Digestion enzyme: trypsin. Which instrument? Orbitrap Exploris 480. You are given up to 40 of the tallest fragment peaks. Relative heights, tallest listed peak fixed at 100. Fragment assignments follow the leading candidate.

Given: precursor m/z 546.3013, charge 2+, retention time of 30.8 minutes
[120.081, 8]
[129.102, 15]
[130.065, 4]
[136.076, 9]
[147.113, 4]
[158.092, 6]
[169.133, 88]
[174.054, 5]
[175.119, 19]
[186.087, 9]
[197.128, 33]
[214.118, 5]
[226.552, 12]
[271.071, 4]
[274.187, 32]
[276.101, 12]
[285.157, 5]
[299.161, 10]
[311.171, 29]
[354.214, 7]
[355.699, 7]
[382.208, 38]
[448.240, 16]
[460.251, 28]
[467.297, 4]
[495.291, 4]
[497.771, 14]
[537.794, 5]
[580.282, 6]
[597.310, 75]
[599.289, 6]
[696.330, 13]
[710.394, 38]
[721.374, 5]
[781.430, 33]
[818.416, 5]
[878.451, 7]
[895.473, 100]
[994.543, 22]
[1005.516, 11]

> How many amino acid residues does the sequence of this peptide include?
Residue count: 10.

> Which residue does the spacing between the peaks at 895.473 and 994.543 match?
With a residue mass of 99.068, valine (V) matches the gap of 99.070.

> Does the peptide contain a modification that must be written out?
Nope.

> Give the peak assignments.
175.119	y1
274.187	y2
460.251	y4
597.310	y5
299.161	y5++
710.394	y6
355.699	y6++
781.430	y7
895.473	y8
448.240	y8++
994.543	y9
497.771	y9++
197.128	b2
311.171	b3
382.208	b4
495.291	b5
818.416	b8
158.092	y1-NH3
580.282	y5-NH3
878.451	y8-NH3
169.133	a2
354.214	a4
467.297	a5
186.087	int. NA
214.118	int. VN
285.157	int. VNA

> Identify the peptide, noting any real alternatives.
1. PVNAIHGEVR - 99%

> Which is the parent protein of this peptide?
NADH:ubiquinone oxidoreductase, NADH-binding (51 kD) subunit (Ferpe_1118, H9UCH6), residues 562 to 571.

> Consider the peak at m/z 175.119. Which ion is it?
It is y1 at m/z 175.119: the last residue (R), charge 1+.

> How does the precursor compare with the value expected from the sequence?
With a calculated m/z of 546.3014, the error comes to -0.3 ppm.